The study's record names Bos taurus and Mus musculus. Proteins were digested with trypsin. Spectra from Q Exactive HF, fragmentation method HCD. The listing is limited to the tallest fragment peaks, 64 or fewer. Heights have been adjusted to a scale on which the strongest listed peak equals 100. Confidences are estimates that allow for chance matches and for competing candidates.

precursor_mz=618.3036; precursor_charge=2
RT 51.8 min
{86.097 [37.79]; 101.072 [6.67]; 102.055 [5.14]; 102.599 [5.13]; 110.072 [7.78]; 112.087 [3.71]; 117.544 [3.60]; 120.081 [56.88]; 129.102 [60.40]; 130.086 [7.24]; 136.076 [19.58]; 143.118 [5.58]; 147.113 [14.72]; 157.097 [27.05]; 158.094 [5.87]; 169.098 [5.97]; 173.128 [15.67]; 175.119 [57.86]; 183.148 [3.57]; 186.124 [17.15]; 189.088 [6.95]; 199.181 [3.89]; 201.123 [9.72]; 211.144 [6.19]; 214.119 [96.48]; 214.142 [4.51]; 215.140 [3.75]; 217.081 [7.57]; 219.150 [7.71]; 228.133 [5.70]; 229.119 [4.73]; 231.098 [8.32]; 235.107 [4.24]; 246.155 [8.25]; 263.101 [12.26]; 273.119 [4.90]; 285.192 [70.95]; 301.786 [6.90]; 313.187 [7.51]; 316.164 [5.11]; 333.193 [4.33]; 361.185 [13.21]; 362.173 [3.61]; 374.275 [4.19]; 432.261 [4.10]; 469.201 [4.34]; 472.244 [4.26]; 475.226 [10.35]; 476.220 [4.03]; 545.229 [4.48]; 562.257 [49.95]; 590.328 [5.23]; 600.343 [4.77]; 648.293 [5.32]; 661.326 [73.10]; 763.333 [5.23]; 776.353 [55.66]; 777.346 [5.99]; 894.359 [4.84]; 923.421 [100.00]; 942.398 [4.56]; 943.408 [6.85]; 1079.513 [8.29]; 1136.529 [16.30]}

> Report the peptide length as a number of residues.
The peptide is 12 residues long.

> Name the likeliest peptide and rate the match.
VGGVFDVSNADR - 99%

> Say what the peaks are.
mz,ion
175.119,y1
361.185,y3
475.226,y4
562.257,y5
661.326,y6
776.353,y7
923.421,y8
1079.513,y10
1136.529,y11
157.097,b2
214.119,b3
313.187,b4
158.094,y1-17
273.119,y2-17
545.229,y5-17
129.102,a2
186.124,a3
285.192,a4
235.107,int(FD-28)
263.101,int(FD)
362.173,int(VFD)
112.087,Imm-R-17
120.081,Imm-F

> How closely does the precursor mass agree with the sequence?
Theoretical m/z = 618.3044, thus error = -1.3 ppm.

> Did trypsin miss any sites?
Missed cleavages: none.

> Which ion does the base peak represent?
m/z 923.421: y8, the last 8 residues (FDVSNADR), charge 1+.